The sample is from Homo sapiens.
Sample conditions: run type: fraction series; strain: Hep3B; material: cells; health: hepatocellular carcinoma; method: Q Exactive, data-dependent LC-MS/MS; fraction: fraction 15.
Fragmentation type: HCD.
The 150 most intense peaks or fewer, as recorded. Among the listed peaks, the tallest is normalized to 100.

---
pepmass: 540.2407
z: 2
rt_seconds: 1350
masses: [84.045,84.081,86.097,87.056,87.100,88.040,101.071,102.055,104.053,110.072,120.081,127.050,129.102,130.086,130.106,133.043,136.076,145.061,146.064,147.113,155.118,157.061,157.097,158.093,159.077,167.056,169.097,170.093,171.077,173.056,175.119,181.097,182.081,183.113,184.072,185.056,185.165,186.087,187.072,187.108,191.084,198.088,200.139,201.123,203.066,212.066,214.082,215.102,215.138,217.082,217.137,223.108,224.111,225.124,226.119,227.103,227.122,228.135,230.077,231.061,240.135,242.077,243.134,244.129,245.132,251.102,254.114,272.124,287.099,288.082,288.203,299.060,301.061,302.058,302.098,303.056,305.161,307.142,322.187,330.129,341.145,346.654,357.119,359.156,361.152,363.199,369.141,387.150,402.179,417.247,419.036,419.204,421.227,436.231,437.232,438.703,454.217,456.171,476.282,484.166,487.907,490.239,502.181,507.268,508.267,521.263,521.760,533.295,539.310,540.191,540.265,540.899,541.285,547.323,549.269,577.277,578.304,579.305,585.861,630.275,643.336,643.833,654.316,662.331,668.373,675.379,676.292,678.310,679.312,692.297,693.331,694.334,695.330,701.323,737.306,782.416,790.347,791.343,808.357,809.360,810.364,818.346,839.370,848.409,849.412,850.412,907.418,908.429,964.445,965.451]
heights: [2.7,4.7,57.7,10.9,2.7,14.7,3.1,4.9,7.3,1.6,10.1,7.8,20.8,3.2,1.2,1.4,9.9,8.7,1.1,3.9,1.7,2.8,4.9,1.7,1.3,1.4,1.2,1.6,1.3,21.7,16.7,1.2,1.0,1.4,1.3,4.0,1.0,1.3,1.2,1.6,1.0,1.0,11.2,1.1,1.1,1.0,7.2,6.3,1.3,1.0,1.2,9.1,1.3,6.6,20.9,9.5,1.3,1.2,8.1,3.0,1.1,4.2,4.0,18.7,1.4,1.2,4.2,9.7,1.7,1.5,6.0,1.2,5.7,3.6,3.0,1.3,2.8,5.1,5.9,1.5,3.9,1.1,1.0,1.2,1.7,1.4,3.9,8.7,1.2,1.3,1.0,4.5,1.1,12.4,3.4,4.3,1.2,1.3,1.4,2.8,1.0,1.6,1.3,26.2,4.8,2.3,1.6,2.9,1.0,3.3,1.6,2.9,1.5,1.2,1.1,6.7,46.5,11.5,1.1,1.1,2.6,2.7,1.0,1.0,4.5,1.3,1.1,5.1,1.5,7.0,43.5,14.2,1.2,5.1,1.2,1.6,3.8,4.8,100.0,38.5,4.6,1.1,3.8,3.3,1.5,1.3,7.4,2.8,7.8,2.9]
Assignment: N(deam)GVDDAANFR - near certain
Calculated mass: 1078.4680 Da | Mass error: -1.0 ppm | Explained intensity: 60% | Backbone bonds with an ion: 9 of 9 | Protein match: Unconventional myosin-Ib (MYO1B, O43795) | Observed mass: 1078.467 Da
Marked peaks: 87.056 is immonium N, 88.040 is a(1), 120.081 is immonium F, 129.102 is internal GV-28, 130.106 is internal GV-28 isotope, 145.061 is a(2), 146.064 is a(2) isotope, 157.097 is internal GV, 158.093 is y(1)-17, 159.077 is internal DA-28, 173.056 is b(2), 175.119 is y(1), 186.087 is internal AN, 187.072 is internal DA, 187.108 is internal VD-28, 203.066 is internal DD-28, 215.102 is internal VD, 231.061 is internal DD, 244.129 is a(3), 245.132 is a(3) isotope, 254.114 is b(3)-18, 272.124 is b(3), 302.098 is internal DDA, 305.161 is y(2)-17, 322.187 is y(2), 330.129 is internal VDD, 359.156 is a(4), 369.141 is b(4)-18, 387.150 is b(4), 419.204 is y(3)-17, 436.231 is y(3), 437.232 is y(3) isotope, 454.217 is y(8)(2+), 484.166 is b(5)-18, 490.239 is y(4)-17, 502.181 is b(5), 507.268 is y(4), 508.267 is y(4) isotope, 578.304 is y(5), 579.305 is y(5) isotope, 693.331 is y(6), 694.334 is y(6) isotope, 790.347 is y(7)-18, 808.357 is y(7), 809.360 is y(7) isotope, 810.364 is y(7) 2nd isotope, 907.418 is y(8), 908.429 is y(8) isotope, 964.445 is y(9), 965.451 is y(9) isotope